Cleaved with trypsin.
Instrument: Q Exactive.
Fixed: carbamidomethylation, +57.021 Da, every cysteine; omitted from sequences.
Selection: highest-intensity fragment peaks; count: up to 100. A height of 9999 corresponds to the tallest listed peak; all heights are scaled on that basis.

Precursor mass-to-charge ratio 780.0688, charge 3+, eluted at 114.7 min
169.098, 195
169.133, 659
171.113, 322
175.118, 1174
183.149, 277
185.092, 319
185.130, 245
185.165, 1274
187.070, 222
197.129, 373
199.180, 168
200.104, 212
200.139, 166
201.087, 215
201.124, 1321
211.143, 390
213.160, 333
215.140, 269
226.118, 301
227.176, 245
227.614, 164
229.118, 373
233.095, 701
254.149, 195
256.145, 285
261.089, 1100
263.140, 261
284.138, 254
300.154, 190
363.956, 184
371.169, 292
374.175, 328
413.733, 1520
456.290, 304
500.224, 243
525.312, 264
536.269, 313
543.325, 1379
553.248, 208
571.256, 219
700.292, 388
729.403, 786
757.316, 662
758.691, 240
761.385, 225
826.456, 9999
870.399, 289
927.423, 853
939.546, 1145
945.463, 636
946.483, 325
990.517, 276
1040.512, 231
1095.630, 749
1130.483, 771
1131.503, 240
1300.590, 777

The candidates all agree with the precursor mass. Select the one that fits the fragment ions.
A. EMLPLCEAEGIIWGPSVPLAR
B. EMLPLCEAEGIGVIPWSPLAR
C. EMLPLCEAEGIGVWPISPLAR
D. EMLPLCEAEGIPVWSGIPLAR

(B)

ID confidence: very high
Matched peaks:
mz,ion
171.11,int. GI
175.12,y1
183.15,int. LP-CO
185.09,int. SP
185.13,int. LA
185.17,int. VI-CO
187.07,int. EG
201.09,int. EA
211.14,int. LP
213.16,int. VI
233.10,a2
256.15,int. PW-CO
261.09,b2
284.14,int. PW
300.15,int. EGI
371.17,int. PWS
374.18,b3
413.73,y7++
456.29,y4
525.31,y5-H2O
543.33,y5
571.26,int. PLCEA
700.29,int. PLCEAE
729.40,y6
826.46,y7
939.55,y8
1095.63,y10
1130.48,b10
1300.59,b12